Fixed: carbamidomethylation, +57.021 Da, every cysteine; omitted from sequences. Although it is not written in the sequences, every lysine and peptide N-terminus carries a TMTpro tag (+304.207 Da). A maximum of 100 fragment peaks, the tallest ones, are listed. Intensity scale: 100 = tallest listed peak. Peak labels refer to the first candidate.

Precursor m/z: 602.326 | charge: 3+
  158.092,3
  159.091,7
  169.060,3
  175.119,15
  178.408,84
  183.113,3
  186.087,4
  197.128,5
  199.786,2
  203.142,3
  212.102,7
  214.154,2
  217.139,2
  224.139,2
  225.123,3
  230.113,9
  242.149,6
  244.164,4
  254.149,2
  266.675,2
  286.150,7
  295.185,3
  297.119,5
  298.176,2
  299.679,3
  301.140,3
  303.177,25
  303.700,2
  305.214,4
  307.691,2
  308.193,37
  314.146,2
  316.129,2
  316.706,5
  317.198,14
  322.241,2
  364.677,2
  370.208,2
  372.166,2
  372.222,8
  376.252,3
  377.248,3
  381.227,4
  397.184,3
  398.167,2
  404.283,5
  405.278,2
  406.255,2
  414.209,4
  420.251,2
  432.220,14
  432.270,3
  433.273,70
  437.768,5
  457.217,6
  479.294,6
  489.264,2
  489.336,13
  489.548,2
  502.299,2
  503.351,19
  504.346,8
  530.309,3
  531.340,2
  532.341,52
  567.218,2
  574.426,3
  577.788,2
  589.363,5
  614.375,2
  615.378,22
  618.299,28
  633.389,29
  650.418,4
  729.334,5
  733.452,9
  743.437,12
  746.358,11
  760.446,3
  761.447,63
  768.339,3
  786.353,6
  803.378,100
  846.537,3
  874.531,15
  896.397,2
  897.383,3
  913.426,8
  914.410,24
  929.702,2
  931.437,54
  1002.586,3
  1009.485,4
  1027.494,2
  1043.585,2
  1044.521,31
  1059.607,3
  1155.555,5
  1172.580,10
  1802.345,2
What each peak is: 803.378 y6 | 433.273 b1 | 761.447 b4 | 931.437 y7 | 532.341 b2 | 1044.521 y8 | 633.389 b3 | 618.299 y4 | 303.177 y2 | 914.410 y7-NH3 | 615.378 b3-H2O | 874.531 b5 | 175.119 y1 | 432.220 y3 | 743.437 b4-H2O | 746.358 y5 | 1172.580 y9 | 733.452 a4 | 230.113 int TQ | 504.346 a2 | 913.426 y7-H2O | 286.150 y2-NH3 | 212.102 int TQ-H2O | 159.091 immonium W | 242.149 int QL | 786.353 y6-NH3 | 457.217 y7-H2O²⁺ | 1155.555 y9-NH3 | 729.334 y5-NH3 | 305.214 intact tag | 186.087 int QG | 414.209 y3-H2O | 301.140 y4-NH3²⁺ | 846.537 a5 | 1002.586 b6 | 158.092 y1-NH3 | 1059.607 b7 | 1027.494 y8-NH3 | 314.146 int QGQ | 364.677 y5-H2O²⁺ | 316.129 int WE | 372.166 int GQW | 577.788 y9-H2O²⁺ | 370.208 int QLQ | 405.278 a1 | 214.154 int QL-CO
Peptide: QVTQLQGQWEQR (prob. 99%)
Modified residues: only the fixed ones
Intensity explained: 69%
Bond coverage: 11 of 11
Source protein: Serine/threonine-protein kinase MRCK gamma (CDC42BPG, Q6DT37)
Protein positions: 567-578
Species: Homo sapiens
Measured neutral mass: 1803.956 Da
Residues the ladder does not order: none

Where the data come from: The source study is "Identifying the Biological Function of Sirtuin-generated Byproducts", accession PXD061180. Organism(s): Homo sapiens. Sample details: strain: HCT116; material: cell lysate; extract: soluble fraction after 48-58 °C heat gradient; multiplexed treatments: water control, O-acetyl-ADP-ribose, ADP-ribose, nicotinamide, NAD, AMP (1 mM each). Peptides were generated by digestion with trypsin. The fragmentation method was HCD, and the measurements were made on Orbitrap Fusion Lumos.